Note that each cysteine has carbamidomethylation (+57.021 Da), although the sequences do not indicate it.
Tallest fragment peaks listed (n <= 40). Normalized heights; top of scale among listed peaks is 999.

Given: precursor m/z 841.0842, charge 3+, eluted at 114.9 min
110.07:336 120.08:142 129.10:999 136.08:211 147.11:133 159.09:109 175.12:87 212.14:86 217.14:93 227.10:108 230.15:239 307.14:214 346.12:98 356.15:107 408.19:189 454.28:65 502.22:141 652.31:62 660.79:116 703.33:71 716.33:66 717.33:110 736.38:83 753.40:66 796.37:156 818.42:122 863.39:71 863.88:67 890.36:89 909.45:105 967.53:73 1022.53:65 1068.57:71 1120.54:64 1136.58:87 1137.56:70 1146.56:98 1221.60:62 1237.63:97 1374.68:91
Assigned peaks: 129.10 y1-H2O, 110.07 H immonium, 230.15 b2, 307.14 y2, 408.19 y3, 796.37 y7, 147.11 y1, 909.45 y8, 1146.56 y20^2, 346.12 int. TED, 1237.63 y11, 1374.68 y12, 1136.58 y10, 212.14 b2-H2O, 1022.53 y9, 652.31 y5
Rank 1: TKTEDMISQLHTNLLGSMLTCK
Assignment confidence: very high
Close rivals: n/a
Chemical formula: C105H181N29O36S3; Theoretical neutral mass: 2520.2386 Da; Mass error: -3.1 ppm; Bond coverage: 11 of 21; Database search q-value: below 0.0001; From protein: 3-oxoacyl-[acyl-carrier-protein] reductase (Cbr4, Q91VT4); Species: Mus musculus; Order taken from the database: T1-K2, T3-L10, G16-S17, M18-L19

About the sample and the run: The sample was prepared from Mus musculus. The digesting enzyme was trypsin. For these measurements the instrument was Orbitrap Exploris 480 and fragmentation was done by HCD.